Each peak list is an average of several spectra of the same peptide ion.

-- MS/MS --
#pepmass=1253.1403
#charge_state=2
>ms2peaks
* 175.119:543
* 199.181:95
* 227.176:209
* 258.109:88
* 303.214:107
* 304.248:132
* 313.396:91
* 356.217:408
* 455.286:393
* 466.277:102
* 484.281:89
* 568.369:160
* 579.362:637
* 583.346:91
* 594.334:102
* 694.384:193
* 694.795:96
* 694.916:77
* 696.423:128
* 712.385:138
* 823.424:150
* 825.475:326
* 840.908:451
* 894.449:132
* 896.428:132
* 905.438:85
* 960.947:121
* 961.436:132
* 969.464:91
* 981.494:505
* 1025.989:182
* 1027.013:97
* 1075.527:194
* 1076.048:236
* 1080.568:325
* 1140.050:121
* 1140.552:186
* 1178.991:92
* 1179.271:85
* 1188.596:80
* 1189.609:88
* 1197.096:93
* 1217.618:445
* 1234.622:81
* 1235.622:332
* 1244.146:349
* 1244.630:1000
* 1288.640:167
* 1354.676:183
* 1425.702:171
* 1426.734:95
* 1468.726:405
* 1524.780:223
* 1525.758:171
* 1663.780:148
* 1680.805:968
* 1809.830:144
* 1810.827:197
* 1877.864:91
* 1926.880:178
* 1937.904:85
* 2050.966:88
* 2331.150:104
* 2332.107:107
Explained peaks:
mz,ion
175.119,y1
303.214,y2
466.277,y3
579.362,y4
694.384,y5
823.424,y6
894.449,y7
981.494,y8
1080.568,y9
1217.618,y10
1354.676,y11
1468.726,y12
1680.805,y14
840.908,y14^2
1809.830,y15
905.438,y15^2
1937.904,y16
969.464,y16^2
2050.966,y17
1025.989,y17^2
1075.527,y18^2
1140.050,y19^2
227.176,b2
356.217,b3
455.286,b4
568.369,b5
696.423,b6
825.475,b7
1288.640,b11
1425.702,b12
1524.780,b13
1926.880,b17
2331.150,b20
1663.780,y14-17
896.428,y15-18^2
960.947,y16-17^2
199.181,a2
1244.146,precursor-18^2
1244.630,precursor-17^2
258.109,int QE
961.436,y16-17^2 iso1
1140.552,y19^2 iso1
1810.827,y15 iso1
Match: ILEVLQEPDNHHVSAEDLYKR (prob. 99%)
Modifications: none; Monoisotopic mass: 2504.2660 Da; Matched intensity: 82%; Bonds covered: 18 of 20; From protein: Ferric uptake regulation protein (fur, P0A9A9); Position in protein: 22-42; Taxon: Escherichia coli

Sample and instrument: This sample is of Escherichia coli origin. Acquired with HCD fragmentation.